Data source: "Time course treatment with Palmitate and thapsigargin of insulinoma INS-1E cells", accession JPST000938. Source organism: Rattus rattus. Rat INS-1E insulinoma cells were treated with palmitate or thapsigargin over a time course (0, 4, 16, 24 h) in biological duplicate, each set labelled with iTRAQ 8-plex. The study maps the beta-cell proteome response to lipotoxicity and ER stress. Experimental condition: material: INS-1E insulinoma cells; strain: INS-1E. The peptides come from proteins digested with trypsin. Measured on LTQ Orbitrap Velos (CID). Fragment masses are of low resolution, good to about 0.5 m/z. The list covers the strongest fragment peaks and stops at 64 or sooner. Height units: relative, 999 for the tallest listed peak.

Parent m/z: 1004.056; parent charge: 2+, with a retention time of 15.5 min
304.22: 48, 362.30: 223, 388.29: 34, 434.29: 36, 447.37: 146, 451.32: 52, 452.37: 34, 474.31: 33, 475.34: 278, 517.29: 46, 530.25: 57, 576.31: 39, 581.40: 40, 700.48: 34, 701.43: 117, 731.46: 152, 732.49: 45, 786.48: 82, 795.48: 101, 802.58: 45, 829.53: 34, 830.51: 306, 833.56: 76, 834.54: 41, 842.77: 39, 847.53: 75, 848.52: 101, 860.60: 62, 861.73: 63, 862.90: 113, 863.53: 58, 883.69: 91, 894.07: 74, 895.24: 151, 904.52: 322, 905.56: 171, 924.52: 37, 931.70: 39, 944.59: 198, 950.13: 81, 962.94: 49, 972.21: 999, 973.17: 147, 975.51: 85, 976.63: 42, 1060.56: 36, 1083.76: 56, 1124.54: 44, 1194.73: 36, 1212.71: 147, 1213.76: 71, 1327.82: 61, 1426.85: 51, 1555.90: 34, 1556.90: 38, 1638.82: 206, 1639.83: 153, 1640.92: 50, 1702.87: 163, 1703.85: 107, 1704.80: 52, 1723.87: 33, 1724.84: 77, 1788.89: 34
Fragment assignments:
451.32  y1
883.69  y2
1083.76  y4
1212.71  y5
1327.82  y6
1426.85  y7
1555.90  y8
581.40  b2
795.48  b4
924.52  b5
1124.54  b7
1556.90  b8
434.29  y1-NH3
1194.73  y5-H2O
1213.76  y5 isotope
Likeliest peptide: (itraq8)-M(ox)EVDEAEK(itraq8)K(itraq8) [90%]
Chemical formula: C65[13C]21H147N20[15N]3O28S; Bond coverage: 7 of 8; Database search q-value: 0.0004; From protein: 26S proteasome non-ATPase regulatory subunit 1 (Psmd1, O88761); Position in protein: 854-862; Order not shown by the fragments: A6-E7